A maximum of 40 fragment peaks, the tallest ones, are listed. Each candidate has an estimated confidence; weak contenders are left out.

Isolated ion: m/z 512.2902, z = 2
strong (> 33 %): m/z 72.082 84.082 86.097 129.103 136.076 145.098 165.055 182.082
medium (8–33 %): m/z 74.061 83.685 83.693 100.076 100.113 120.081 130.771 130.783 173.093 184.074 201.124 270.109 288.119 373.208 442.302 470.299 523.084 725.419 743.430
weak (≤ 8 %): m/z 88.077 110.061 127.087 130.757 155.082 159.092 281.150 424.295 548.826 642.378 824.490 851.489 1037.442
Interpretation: ATDIKITVY [99%]
Theoretical neutral mass: 1022.5648 Da; Matched intensity: 62%; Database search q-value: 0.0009; From protein: ADP-ribose glycohydrolase OARD1 (OARD1, Q9Y530); Protein positions: 142-150; Neutral mass: 1022.566 Da; Stretches of unproven order: A1-T2, I4-I6
Annotated peaks:
182.082	y1
72.082	imm. V
136.076	imm. Y
145.098	a2
86.097	imm. L/I
84.082	imm. K-NH3
173.093	b2
725.419	b7-H2O
288.119	b3
743.430	b7
442.302	KITV internal
74.061	imm. T
270.109	b3-H2O
201.124	TV internal
470.299	DIKI internal
155.082	b2-H2O
851.489	y7
642.378	b6
281.150	y2
824.490	b8-H2O

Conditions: Origin (species): Homo sapiens. Conditions of this sample: material: leukemic blasts; clinical group: acute myeloid leukemia; extract: MHC class I peptides. Data were acquired on peptides that had not been treated with a protease. Which instrument? Q Exactive HF.